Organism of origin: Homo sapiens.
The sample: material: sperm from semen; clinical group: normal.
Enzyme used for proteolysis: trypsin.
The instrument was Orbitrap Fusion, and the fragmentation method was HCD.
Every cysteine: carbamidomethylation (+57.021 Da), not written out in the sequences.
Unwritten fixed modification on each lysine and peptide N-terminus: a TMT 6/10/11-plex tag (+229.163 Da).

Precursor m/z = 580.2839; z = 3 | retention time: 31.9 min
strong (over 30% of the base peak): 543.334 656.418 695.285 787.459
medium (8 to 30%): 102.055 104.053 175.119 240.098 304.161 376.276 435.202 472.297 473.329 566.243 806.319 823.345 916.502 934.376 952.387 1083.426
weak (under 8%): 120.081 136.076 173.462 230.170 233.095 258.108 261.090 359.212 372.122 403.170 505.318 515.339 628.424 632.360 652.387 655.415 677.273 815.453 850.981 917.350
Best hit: ELALMEQEMMER
Confidence in the match: 99%
Modified residues: only the fixed ones; Monoisotopic mass: 1737.8303 Da; Precursor error: -0.2 ppm; Explained intensity: 85%; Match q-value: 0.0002; Taxon: Homo sapiens; Neutral mass: 1737.830 Da; Order not shown by the fragments: none
Annotation:
immonium E 102.055
immonium M 104.053
y1 175.119
whole tag 230.170
ME-CO internal 233.095
EQ-H2O internal 240.098
EQ internal 258.108
ME internal 261.090
y2 304.161
b1 359.212
y6-H2O 2+ 403.170
y3 435.202
b2 472.297
a3 515.339
b3 543.334
y4 566.243
a4 628.424
b4 656.418
y5-H2O 677.273
y5 695.285
b5 787.459
y6-NH3 806.319
y6 823.345
b6 916.502
y7-H2O 934.376
y7 952.387
y8 1083.426